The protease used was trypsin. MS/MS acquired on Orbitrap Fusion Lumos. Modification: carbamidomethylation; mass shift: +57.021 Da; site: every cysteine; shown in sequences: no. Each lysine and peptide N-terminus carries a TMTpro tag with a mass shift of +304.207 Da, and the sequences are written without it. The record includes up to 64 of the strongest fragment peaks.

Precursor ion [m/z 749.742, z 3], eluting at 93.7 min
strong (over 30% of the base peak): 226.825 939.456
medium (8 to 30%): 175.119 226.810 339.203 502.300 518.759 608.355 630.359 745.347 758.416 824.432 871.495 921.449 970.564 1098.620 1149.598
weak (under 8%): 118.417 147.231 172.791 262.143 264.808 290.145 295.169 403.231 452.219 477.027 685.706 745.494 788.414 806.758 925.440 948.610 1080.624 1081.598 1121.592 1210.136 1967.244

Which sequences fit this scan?
  TTTTDDPLQVLQQVLDR, probability 0.99

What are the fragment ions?
y(1) at 175.12, y(2) at 290.15, int PLQ at 339.20, y(3) at 403.23, y(4) at 502.30, b(3) at 608.36, y(5) at 630.36, y(6) at 758.42, b(5) at 824.43, y(7) at 871.50, b(6)-H2O at 921.45, b(6) at 939.46, y(8) at 970.56, y(9)-H2O at 1080.62, y(9)-NH3 at 1081.60, y(9) at 1098.62, a(8) at 1121.59, b(8) at 1149.60

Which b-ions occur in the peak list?
b3, b5, b6 and b8.

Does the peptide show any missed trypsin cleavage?
Missed cleavages: none.